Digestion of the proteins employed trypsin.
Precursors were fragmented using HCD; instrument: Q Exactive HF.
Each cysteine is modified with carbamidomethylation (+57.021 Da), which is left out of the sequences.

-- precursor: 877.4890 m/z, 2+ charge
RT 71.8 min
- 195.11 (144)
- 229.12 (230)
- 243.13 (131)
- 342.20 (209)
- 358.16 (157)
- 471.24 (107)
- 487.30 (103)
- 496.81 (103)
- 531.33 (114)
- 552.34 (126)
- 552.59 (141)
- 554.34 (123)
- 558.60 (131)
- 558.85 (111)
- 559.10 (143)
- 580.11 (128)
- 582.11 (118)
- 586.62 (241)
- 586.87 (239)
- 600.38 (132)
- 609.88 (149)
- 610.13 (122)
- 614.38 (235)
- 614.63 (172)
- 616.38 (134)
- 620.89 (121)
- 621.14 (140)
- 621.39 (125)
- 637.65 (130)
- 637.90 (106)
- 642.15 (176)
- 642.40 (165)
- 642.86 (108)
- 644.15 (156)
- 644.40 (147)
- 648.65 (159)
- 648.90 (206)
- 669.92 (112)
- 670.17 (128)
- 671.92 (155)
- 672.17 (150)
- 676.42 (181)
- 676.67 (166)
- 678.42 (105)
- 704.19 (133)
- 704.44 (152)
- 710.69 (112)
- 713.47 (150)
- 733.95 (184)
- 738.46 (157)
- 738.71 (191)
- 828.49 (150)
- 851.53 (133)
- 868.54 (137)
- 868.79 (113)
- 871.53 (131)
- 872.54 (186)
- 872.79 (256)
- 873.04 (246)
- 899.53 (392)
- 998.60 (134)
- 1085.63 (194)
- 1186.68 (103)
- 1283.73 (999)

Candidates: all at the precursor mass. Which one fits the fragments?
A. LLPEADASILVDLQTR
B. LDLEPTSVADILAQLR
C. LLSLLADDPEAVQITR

Candidate B. Matches among the b and y ions: 0 for A, 12 for B and 1 for C.

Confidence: 99%
Identified fragments: b2 at 229.12, b3 at 342.20, int(DLE) at 358.16, b4 at 471.24, y4 at 487.30, y5 at 600.38, y6 at 713.47, y7 at 828.49, y8 at 899.53, y9 at 998.60, y10 at 1085.63, y11 at 1186.68, y12 at 1283.73